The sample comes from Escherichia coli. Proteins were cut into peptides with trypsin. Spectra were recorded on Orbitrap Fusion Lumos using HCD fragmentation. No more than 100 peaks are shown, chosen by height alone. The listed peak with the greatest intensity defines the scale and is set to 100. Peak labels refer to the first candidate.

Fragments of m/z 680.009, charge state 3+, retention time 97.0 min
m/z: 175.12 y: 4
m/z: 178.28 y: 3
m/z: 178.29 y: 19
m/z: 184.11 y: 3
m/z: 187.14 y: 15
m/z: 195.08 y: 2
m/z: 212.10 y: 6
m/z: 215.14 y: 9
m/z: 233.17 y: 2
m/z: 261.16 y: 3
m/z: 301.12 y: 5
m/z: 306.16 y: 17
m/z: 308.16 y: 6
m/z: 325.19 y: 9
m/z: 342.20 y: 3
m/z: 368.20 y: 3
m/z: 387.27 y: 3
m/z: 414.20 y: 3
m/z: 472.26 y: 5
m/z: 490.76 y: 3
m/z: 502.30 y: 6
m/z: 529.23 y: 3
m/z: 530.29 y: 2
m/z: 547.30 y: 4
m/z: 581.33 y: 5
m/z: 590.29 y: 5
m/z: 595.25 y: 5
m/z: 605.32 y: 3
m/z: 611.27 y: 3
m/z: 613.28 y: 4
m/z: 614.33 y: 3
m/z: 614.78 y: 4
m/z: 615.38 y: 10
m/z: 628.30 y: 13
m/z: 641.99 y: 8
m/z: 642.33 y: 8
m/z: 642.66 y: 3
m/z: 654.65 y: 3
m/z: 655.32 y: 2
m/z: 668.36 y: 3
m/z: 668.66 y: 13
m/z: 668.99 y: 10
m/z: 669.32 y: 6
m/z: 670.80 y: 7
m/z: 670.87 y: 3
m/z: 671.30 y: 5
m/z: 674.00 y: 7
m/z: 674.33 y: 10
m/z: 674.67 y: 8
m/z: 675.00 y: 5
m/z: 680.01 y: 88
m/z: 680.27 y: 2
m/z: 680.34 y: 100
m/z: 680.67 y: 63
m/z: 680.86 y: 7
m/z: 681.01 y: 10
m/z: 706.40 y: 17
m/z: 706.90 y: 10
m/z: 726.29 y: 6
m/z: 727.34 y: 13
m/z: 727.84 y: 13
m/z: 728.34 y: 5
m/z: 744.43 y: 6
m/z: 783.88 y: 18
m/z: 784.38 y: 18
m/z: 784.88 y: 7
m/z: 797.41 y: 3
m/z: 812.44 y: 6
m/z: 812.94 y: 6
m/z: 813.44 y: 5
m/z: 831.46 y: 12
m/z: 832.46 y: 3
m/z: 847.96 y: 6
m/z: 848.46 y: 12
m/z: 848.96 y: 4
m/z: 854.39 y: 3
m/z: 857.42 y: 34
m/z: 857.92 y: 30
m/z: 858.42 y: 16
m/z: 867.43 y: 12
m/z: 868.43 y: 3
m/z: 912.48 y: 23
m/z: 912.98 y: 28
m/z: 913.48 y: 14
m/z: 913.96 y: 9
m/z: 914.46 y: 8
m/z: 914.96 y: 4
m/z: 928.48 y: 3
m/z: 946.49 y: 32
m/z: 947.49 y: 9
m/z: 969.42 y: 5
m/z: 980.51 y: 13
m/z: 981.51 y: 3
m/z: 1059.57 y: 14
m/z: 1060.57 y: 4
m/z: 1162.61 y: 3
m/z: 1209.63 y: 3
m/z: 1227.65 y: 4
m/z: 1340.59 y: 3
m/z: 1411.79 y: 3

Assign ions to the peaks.
175.12 -> y1 +R | 306.16 -> y2 +M | 595.25 -> y5 +SSD | 726.29 -> y6 +M | 854.39 -> y7 +K | 969.42 -> y8 +D | 613.28 -> y10(2+) +E[+14.0157]I | 1340.59 -> y11 +D | 670.80 -> y11(2+) | 727.34 -> y12(2+) +L | 783.88 -> y13(2+) +L | 857.42 -> y14(2+) +F | 913.96 -> y15(2+) +L | 641.99 -> y16(3+) +P | 212.10 -> b2 +NP | 325.19 -> b3 +L | 472.26 -> b4 +F | 195.08 -> b2-NH3 | 308.16 -> b3-NH3 | 184.11 -> a2 | 674.00 -> precursor-H2O(3+) | 674.33 -> precursor-NH3(3+) | 680.01 -> precursor(3+) | 342.20 -> LLD internal | 642.33 -> y16(3+) iso1 | 642.66 -> y16(3+) iso2 | 671.30 -> y11(2+) iso1 | 674.67 -> precursor-NH3(3+) iso1 | 675.00 -> precursor-NH3(3+) iso2 | 680.34 -> precursor(3+) iso1 | 680.67 -> precursor(3+) iso2 | 681.01 -> precursor(3+) iso3 | 727.84 -> y12(2+) iso1 | 728.34 -> y12(2+) iso2 | 784.38 -> y13(2+) iso1 | 784.88 -> y13(2+) iso2 | 857.92 -> y14(2+) iso1 | 858.42 -> y14(2+) iso2 | 914.46 -> y15(2+) iso1 | 914.96 -> y15(2+) iso2

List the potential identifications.
NPLFLLDE[+14.0157]IDKMSSDMR
Probability correct: 85%